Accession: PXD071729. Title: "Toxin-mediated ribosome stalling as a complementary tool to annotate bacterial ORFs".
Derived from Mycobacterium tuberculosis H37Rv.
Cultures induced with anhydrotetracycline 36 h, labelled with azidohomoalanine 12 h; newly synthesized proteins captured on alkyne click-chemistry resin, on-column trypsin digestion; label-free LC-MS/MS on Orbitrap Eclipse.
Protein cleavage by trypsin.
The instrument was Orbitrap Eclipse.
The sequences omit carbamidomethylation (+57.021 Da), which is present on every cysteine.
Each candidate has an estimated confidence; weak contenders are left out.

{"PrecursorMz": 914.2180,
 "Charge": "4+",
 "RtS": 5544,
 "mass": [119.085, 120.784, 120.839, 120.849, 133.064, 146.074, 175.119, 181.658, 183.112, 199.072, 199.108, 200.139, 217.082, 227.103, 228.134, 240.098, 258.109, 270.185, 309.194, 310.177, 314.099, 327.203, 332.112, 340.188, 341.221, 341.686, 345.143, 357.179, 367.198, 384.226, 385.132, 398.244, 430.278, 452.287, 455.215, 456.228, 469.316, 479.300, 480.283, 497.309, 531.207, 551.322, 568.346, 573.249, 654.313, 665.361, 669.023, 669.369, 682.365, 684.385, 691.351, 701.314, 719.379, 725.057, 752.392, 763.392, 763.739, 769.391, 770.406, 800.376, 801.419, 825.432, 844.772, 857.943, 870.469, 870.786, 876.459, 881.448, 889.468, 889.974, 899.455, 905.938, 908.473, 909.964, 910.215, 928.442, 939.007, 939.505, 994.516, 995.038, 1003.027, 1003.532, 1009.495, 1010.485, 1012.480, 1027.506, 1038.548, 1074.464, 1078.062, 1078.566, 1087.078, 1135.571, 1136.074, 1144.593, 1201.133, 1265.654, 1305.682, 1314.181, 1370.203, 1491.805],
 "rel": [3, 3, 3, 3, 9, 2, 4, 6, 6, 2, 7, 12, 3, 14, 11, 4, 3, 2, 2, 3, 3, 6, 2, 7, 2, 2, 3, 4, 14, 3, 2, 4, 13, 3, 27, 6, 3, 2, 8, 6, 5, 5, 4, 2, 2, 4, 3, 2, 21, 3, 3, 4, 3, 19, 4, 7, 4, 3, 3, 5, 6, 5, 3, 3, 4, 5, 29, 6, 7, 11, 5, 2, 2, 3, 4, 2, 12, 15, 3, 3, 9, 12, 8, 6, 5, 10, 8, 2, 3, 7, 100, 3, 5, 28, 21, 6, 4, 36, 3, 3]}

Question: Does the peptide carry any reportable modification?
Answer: No, there is none to report.

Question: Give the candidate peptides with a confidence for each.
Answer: QVVGLADSEQPELDPAQVQLRPSALSGADHDALAR
Conf.: high, 99%

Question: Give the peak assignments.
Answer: 175.119 [y1]; 199.072 [internal SE-H2O]; 199.108 [internal PE-CO]; 200.139 [a2]; 217.082 [internal SE]; 227.103 [internal PE]; 228.134 [b2]; 240.098 [internal EQ-H2O]; 258.109 [internal EQ]; 309.194 [b3-H2O]; 310.177 [b3-NH3]; 327.203 [b3]; 340.188 [internal PEL]; 341.221 [internal VQL]; 341.686 [y6^2]; 345.143 [internal SEQ]; 357.179 [internal GLAD]; 367.198 [b4-NH3]; 384.226 [b4]; 430.278 [y4]; 455.215 [internal PELD]; 469.316 [a5]; 479.300 [b5-H2O]; 480.283 [b5-NH3]; 497.309 [b5]; 551.322 [b6-NH3]; 568.346 [b6]; 665.361 [b7-H2O]; 669.023 [y19^3]; 682.365 [y6]; 725.057 [y21^3]; 752.392 [b8-H2O]; 763.392 [y22^3]; 770.406 [b8]; 825.432 [y16^2]; 876.459 [y25^3]; 889.468 [y17^2]; 889.974 [y17^2+i]; 899.455 [b9]; 909.964 [prec-NH3^4]; 910.215 [prec-NH3^4+i]; 939.007 [y18^2]; 939.505 [y18^2+i]; 994.516 [y19-NH3^2]; 1003.027 [y19^2]; 1003.532 [y19^2+i]; 1009.495 [b10-H2O]; 1010.485 [b10-NH3]; 1012.480 [y10]; 1027.506 [b10]; 1038.548 [y20^2]; 1078.062 [y21-H2O^2]; 1078.566 [y21-NH3^2]; 1087.078 [y21^2]; 1136.074 [y22-NH3^2]; 1144.593 [y22^2]; 1201.133 [y23^2]; 1265.654 [y24^2]; 1305.682 [y25-NH3^2]; 1314.181 [y25^2]